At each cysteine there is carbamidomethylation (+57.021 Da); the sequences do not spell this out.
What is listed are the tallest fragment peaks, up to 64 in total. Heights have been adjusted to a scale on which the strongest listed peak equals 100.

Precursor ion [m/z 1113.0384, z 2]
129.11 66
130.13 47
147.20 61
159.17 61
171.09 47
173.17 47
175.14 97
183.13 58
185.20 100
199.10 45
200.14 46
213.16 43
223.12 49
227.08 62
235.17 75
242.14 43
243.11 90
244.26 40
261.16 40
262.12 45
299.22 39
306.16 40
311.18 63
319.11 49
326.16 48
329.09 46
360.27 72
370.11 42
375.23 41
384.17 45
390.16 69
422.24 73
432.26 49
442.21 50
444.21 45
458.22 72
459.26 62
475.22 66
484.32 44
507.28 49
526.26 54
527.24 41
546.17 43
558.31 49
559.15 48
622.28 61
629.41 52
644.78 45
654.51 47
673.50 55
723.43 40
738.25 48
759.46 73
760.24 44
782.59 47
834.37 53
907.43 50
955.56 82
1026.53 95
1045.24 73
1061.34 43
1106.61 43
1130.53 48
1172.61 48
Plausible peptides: {"AGNM(+15.99)LSVFFTDAPVHDFAAAK": "99%"}
Mods: oxidation on M4
Theoretical neutral mass: 2224.0623 Da
Error: -0.0 ppm
Explained intensity: 22%
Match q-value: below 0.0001
Protein: Glutamate-1-semialdehyde 2,1-aminomutase (hemL, A0QR33)
Taxon: Mycolicibacterium smegmatis
Residues whose order the peaks leave open: A1-G2, L5-D11, P13-V14
Identified fragments:
129.11	b2
147.20	y1
200.14	y2-H2O
243.11	b3
360.27	y4
390.16	b4
507.28	y5
622.28	y6
759.46	y7
955.56	y9
1026.53	y10

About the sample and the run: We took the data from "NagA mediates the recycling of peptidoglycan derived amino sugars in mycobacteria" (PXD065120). The sample originates from Mycolicibacterium smegmatis. Conditions of this sample: material: whole cells; medium: Middlebrook 7H9; time: mid-exponential phase (OD600 0.8); genotype: nagA deletion mutant. The protease used was trypsin. Measured on Orbitrap Fusion. MS2 resolution: low (0.5 m/z tolerance).